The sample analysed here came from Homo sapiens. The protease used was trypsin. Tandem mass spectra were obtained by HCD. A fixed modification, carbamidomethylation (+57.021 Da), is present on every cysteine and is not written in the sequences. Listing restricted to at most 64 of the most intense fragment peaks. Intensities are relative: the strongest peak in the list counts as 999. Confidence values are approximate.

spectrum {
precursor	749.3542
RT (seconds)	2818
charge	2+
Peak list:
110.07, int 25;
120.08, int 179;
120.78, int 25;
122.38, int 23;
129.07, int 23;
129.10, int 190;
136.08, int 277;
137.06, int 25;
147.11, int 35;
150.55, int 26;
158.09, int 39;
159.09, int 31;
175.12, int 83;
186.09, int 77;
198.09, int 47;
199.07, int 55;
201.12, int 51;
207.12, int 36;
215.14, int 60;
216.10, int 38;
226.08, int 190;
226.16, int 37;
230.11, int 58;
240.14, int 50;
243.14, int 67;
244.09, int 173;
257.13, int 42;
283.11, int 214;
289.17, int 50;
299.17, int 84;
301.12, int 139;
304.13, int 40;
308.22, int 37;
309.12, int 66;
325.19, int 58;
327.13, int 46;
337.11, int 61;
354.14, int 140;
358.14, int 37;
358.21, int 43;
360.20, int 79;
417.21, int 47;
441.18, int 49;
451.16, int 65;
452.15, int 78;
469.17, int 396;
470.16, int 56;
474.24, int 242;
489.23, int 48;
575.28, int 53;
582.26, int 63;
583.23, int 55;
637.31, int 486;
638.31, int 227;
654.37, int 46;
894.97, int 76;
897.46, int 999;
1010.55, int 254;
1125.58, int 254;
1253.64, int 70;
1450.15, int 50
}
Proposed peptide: ENGADIFLYNANR picked at isotope +1
Certainty: 90%
Molecular formula: C65H97N19O22; Calculated mass: 1495.7056 Da; Share of listed intensity explained: 68%; Cleavages seen: 10 of 12; Neutral mass: 1496.694 Da (M+1 peak); Residues whose order the peaks leave open: E1-N2, F7-L8
Ion assignments:
897.46  y7
637.31  y5
469.17  b5-18
136.08  immonium Y
1010.55  y8
1125.58  y9
474.24  y4
283.11  b3-18
226.08  b2-18
120.08  immonium F
244.09  b2
354.14  b4-18
301.12  b3
175.12  y1
360.20  y3
186.09  int NA
1253.64  y11
582.26  b6-18
470.16  b5-17
289.17  y2
158.09  y1-17
216.10  a2
358.14  int NGAD
129.07  int GA